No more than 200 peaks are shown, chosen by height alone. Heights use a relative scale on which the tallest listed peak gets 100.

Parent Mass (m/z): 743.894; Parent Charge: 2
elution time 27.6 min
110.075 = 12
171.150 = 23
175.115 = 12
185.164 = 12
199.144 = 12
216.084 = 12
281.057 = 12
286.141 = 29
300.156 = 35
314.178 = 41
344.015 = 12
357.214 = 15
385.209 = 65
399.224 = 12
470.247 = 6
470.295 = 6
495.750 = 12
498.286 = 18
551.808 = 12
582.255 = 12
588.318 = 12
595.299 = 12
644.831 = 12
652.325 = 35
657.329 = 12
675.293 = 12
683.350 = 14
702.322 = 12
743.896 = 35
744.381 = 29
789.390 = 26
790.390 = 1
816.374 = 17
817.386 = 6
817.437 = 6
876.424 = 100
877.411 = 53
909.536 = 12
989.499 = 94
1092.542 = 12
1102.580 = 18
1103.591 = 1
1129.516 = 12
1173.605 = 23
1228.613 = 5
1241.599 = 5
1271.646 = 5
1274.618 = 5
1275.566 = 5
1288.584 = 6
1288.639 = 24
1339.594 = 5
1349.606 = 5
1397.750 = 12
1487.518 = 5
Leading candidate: VVDAIISHGC[Carbamidomethyl]FLR
ID confidence: very strong
Modifications: carbamidomethylation on C10; Elemental formula: C66H107N19O18S; Calculated mass: 1485.7762 Da; Intensity explained: 59%; Protein: Glucose-1-phosphate adenylyltransferase (LOC101491881, A0A1S2Y9I6); Position in protein: 395-407; Observed mass: 1485.773 Da
Fragment assignments: 595.299 (y4+); 652.325 (y5+); 789.390 (y6+); 876.424 (y7+); 989.499 (y8+); 1102.580 (y9+); 1173.605 (y10+); 1288.639 (y11+); 644.831 (y11++); 199.144 (b2+); 385.209 (b4+); 498.286 (b5+); 171.150 (a2+); 357.214 (a4+); 470.295 (a5+); 743.896 (prec++); 286.141 (internal VDA); 300.156 (internal DAI); 399.224 (internal VDAI); 790.390 (y6+ isotope); 1103.591 (y9+ isotope)

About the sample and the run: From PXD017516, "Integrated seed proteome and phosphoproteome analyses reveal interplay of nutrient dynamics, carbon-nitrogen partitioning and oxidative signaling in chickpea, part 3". The sample was prepared from Cicer arietinum. Phosphoproteome study of chickpea seeds across three sequential developmental phases (nutrient synthesis, accumulation and utilization), spanning the photoheterotrophic developing seed to mature and germinating seeds. TiO2-enriched phosphopeptides from each phase were analysed in triplicate. Phenol extraction with methanolic ammonium acetate precipitation, TFE-based in-solution trypsin digestion, TiO2 phosphopeptide enrichment; LC-MS/MS on TripleTOF 6600. Experimental condition: material: seed; extract: TiO2 phosphopeptide enrichment. The protein sample was treated with trypsin for digestion. Acquisition was done on TripleTOF 6600.